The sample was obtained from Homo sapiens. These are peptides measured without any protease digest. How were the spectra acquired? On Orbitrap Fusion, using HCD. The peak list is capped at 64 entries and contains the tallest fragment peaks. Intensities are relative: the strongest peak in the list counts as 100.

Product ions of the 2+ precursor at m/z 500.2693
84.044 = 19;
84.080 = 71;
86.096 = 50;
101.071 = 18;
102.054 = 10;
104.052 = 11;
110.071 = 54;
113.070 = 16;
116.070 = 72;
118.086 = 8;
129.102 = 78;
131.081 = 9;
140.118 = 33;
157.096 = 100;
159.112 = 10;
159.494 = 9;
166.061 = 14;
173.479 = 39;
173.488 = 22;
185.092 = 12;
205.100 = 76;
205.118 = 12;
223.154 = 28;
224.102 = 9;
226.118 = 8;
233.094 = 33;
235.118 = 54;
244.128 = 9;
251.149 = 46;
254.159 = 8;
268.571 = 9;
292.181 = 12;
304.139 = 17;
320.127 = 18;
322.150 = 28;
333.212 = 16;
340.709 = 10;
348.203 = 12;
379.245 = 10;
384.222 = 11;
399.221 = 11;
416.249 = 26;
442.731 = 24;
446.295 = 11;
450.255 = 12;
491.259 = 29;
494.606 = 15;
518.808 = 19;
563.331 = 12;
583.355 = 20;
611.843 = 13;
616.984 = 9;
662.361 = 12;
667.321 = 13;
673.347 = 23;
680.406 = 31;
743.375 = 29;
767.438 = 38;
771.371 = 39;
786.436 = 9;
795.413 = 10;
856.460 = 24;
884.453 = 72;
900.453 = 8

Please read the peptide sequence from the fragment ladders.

At charge 2+, a precursor m/z of 500.2693 gives a neutral mass of 998.524 Da.

y series, read from the C-terminus, starting from water plus a proton (19.018):
y1 118.086: +99.068 = V
y2 205.118: +87.032 = S
y3 333.212: +128.094 = K
y4 446.295: +113.083 = L/I
y5 583.355: +137.060 = H
y6 680.406: +97.051 = P
y7 767.438: +87.032 = S
Step from the last y ion to MH+: 232.09 = maybe M + T; order not shown

The b series is read from the N-terminus and starts from a proton (1.007):
b2 233.094: +232.087 = maybe M + T; order not shown
b3 320.127: +87.033 = S
b ion 667.321: +347.194 = a gap, left open
b ion 795.413: +128.092 = K
Mass difference, last b ion to MH+ minus H2O: 186.11 = maybe S + V; order not shown

These singly charged ions give only part of the sequence: [232.087 Da]SPHLKSV. Each L may be isoleucine.

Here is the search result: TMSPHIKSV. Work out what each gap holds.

Gap 232.087 -> TM (232.088)
Calculated mass 998.522 Da; observed 998.524 Da.

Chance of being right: 99%
Ions assigned:
84.080 → immonium K-NH3
86.096 → immonium L/I
104.052 → immonium M
110.071 → immonium H
118.086 → y1
205.100 → a2
205.118 → y2
233.094 → b2
292.181 → y5 2+
304.139 → internal SPH-H2O
320.127 → b3
322.150 → internal SPH
333.212 → y3
340.709 → y6 2+
348.203 → internal PHI
379.245 → internal HIK
384.222 → y7 2+
446.295 → y4
491.259 → prec-H2O 2+
563.331 → internal PHIKS
583.355 → y5
667.321 → b6
680.406 → y6
767.438 → y7
795.413 → b7